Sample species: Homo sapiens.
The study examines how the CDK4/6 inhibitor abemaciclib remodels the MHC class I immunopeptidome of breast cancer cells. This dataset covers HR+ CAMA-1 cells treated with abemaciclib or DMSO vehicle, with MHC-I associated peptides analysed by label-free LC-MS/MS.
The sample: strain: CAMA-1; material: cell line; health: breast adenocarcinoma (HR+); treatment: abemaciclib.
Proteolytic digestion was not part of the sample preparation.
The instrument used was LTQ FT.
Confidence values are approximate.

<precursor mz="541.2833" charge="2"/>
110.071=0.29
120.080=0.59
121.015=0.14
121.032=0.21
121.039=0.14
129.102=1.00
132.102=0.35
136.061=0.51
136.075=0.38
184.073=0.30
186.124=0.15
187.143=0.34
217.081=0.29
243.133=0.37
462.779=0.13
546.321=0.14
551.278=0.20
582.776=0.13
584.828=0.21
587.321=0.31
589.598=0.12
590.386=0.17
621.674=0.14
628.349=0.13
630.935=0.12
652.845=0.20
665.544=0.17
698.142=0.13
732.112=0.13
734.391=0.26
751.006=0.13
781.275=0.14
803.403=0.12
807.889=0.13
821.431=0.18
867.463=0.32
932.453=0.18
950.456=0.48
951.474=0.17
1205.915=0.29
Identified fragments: 120.080 [imm(F)], 132.102 [y1], 243.133 [y2-H2O], 587.321 [b5], 734.391 [b6], 803.403 [b7-H2O], 932.453 [b8-H2O], 950.456 [b8]
Possible sequences:
1. KCLELFSEL (confidence 0.98)
Modified residues: none; Molecular formula: C49H80N10O15S; Monoisotopic mass: 1080.5525 Da; Intensity explained: 27%; Cleavages seen: 3 of 8; Source protein: Heat shock protein HSP 90-beta (HSP90AB1, P08238); Order not fixed by the main ion series: K1-L5, S7-E8